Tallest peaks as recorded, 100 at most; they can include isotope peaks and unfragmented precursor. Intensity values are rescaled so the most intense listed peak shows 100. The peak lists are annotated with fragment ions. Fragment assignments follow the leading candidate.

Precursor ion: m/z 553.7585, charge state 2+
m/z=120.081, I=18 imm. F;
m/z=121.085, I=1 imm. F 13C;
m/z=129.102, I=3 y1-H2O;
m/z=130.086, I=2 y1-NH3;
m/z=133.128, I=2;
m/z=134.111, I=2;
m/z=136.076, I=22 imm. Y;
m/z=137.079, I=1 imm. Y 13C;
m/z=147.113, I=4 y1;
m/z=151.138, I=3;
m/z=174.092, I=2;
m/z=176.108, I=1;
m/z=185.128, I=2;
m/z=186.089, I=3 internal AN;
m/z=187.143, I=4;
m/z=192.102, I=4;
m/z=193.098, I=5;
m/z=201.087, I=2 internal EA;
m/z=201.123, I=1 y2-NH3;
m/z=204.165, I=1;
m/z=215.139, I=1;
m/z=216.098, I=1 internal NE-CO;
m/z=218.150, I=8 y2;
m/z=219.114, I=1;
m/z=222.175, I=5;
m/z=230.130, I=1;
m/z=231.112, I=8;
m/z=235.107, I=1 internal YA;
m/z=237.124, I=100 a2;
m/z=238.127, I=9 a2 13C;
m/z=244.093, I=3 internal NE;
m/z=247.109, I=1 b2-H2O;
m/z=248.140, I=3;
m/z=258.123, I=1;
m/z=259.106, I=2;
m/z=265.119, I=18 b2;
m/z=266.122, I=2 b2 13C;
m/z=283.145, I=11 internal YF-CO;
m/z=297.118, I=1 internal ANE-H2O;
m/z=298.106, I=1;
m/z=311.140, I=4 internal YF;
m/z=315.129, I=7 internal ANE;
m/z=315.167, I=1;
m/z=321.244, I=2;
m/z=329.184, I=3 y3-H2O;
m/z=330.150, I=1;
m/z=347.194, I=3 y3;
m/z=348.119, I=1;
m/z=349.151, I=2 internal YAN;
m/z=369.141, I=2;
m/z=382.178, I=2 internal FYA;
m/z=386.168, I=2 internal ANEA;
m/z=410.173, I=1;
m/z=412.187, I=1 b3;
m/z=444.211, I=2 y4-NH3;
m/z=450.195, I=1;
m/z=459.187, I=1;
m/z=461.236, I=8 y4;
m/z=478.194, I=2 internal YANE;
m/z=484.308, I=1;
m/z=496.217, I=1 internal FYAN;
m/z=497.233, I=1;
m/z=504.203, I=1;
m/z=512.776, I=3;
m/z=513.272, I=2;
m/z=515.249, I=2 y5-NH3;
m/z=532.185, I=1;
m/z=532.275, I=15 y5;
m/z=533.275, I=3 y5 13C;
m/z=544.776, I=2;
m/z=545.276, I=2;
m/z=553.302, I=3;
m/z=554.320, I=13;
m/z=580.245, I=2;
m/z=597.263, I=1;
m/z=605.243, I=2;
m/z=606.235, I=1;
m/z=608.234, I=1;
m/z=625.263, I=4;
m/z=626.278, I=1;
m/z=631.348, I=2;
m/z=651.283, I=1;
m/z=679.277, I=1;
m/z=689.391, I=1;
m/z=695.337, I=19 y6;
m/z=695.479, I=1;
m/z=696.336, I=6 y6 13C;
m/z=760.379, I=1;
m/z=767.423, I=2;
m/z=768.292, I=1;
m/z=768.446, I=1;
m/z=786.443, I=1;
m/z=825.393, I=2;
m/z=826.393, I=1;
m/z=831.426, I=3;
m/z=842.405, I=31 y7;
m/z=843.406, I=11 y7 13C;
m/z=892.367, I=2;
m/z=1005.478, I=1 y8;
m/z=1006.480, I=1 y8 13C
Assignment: TYFYANEAK, probability 90%
Modified residues: none | Theoretical neutral mass: 1105.5080 Da | Matched intensity: 74% | Bond coverage: 8 of 8 | Species: Homo sapiens

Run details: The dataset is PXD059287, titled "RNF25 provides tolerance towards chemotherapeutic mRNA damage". The sample material stems from Homo sapiens. Sample details: strain: HAP1; material: cells; dose: 5 µM; time: 4 hours; extract: diGly (ubiquitin remnant) peptide enrichment. Digestion was done with trypsin. Instrument: Q Exactive Plus (fragmentation by HCD).